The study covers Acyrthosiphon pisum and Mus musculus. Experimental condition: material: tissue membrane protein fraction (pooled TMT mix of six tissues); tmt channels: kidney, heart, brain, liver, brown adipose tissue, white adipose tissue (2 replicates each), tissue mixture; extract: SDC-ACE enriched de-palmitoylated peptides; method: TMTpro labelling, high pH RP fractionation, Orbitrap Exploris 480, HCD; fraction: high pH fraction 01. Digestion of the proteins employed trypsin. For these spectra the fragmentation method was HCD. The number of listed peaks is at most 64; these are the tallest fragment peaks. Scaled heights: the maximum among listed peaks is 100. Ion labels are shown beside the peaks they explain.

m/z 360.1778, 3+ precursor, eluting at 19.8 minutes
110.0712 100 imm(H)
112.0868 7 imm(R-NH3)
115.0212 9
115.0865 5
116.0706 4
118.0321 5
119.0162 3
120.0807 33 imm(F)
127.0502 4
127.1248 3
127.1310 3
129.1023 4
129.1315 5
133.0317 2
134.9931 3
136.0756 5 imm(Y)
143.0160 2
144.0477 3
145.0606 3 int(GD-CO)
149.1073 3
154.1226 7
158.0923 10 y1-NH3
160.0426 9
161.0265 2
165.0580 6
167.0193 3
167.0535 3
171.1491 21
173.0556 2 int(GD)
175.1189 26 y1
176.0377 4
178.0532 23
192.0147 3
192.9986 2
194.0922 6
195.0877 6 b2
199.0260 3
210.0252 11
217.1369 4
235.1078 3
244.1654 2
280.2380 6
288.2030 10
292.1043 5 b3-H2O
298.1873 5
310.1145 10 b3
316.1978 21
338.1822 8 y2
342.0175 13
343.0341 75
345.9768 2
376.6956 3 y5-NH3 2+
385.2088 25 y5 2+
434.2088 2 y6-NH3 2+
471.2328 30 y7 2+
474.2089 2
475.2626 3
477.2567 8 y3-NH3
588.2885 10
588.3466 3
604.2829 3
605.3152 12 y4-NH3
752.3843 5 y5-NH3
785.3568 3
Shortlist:
1. HGDFQRYR (0.99)
PTMs: none | Elemental formula: C47H67N17O13 | Monoisotopic mass: 1077.5104 Da | Matched intensity: 48% | Backbone bonds with an ion: 5 of 7 | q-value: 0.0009 | From protein: Signal recognition particle subunit SRP68 (Srp68, Q8BMA6) | Organism: Mus musculus | Stretches of unproven order: F4-R6